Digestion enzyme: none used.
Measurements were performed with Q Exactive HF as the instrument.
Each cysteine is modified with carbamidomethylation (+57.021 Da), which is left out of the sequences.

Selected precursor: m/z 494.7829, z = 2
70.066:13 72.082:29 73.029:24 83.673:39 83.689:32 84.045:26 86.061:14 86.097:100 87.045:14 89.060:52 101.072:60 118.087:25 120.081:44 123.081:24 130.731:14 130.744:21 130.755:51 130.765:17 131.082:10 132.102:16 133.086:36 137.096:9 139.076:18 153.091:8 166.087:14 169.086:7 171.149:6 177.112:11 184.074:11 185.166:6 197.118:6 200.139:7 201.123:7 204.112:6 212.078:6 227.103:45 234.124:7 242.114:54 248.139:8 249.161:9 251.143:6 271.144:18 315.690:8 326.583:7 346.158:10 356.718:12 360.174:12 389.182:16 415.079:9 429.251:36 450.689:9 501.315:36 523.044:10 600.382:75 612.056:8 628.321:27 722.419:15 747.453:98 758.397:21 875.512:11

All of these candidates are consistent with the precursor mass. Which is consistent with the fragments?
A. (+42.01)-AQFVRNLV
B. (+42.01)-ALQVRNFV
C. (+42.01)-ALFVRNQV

A fits best.

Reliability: 0.99
Peaks accounted for:
118.09: y1
501.32: y4
600.38: y5
747.45: y6
875.51: y7
242.11: b2
389.18: b3
758.40: b6
86.06: a1
72.08: V immonium
84.05: Q-NH3 immonium
86.10: L/I immonium
101.07: Q immonium
120.08: F immonium